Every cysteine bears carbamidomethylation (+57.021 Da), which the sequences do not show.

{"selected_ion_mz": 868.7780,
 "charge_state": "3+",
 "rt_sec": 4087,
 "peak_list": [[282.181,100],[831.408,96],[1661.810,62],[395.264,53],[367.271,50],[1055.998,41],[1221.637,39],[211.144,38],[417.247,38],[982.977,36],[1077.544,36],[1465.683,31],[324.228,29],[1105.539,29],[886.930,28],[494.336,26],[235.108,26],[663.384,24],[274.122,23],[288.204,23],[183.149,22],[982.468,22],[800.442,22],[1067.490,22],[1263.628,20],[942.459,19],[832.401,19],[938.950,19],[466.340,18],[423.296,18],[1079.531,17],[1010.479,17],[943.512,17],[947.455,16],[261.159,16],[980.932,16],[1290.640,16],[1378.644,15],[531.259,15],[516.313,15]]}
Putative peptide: APLIVFSSQPVSDWNYHFVGNVK
Estimated confidence: very strong
Runners-up: -
Chemical formula: C123H178N30O33
Calculated monoisotopic mass: 2603.3173 Da
Intensity explained: 78%
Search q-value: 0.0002
Protein: UDP-glucuronosyltransferase (PSYICH_LOCUS2953, A0A9P0CLC4)
Location: 146-168
Residues whose order the peaks leave open: A1-L3, S8-Q9, P10-V11, N15-Y16, G20-K23
Fragment assignments:
internal-PL-CO 183.149
internal-PL 211.144
internal-FS 235.108
b3 282.181
internal-PLI 324.228
a4 367.271
b4 395.264
y4 417.247
internal-PLIV 423.296
a5 466.340
b5 494.336
y5 516.313
y6 663.384
y7 800.442
y14²⁺ 831.408
y15-NH3²⁺ 886.930
y16²⁺ 938.950
b9 943.512
y17²⁺ 982.468
y17²⁺ isotope 982.977
y18²⁺ 1055.998
y9 1077.544
y19²⁺ 1105.539
y10 1263.628
y11 1378.644
y12 1465.683
y14 1661.810

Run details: This sample is of Psylliodes chrysocephalus origin. Sample details: material: whole body, adult females (pool of 4). Cleavage enzyme: trypsin. Setup: Q Exactive, HCD.